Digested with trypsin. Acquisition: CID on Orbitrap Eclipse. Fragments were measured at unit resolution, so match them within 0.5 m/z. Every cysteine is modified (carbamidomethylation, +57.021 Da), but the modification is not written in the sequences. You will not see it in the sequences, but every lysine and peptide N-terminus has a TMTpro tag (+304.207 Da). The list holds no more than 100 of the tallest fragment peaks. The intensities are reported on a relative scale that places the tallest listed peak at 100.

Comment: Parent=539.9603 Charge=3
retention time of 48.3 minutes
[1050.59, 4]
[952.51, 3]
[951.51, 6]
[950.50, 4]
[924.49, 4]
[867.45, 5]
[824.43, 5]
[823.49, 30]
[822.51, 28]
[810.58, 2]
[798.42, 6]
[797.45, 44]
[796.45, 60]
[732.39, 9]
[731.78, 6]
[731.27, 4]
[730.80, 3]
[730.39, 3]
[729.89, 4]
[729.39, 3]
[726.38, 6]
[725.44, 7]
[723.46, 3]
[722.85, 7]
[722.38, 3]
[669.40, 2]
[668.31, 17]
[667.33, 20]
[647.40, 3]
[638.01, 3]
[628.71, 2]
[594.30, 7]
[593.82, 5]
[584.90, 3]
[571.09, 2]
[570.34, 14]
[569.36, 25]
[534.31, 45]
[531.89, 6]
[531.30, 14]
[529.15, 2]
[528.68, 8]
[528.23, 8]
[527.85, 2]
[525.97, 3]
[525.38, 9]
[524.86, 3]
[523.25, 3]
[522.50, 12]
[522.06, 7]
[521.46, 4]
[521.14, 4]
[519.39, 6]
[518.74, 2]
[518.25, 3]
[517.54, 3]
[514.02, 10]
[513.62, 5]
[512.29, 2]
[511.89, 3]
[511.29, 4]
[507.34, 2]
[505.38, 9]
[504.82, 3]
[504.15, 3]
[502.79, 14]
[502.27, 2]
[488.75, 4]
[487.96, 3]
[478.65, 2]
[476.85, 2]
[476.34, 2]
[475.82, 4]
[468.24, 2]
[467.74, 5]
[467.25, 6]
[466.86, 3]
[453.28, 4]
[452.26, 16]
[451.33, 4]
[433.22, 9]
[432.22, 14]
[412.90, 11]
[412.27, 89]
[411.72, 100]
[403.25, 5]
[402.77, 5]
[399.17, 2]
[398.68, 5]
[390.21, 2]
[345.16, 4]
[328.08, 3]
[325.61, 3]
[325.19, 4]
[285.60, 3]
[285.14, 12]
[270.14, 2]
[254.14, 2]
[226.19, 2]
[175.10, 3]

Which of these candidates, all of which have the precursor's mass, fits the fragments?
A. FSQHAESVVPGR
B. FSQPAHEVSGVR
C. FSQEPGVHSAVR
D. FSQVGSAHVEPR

C, which is FSQEPGVHSAVR. Ion types: b and y; matched: 8 for A, 7 for B, 17 for C and 8 for D.

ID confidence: 99%
Peak identities:
y1 175.10
y5²⁺ 285.14
y3 345.16
y8²⁺ 411.72
y4 432.22
b1 452.26
b1 iso1 453.28
a2 511.29
b7²⁺ 525.38
y10-H2O²⁺ 531.30
precursor-H2O³⁺ 534.31
y5 569.36
b8²⁺ 593.82
b3 667.33
b11²⁺ 722.38
y7 725.44
b4 796.45
y8 822.51
b6 950.50
y9 951.51
y9 iso1 952.51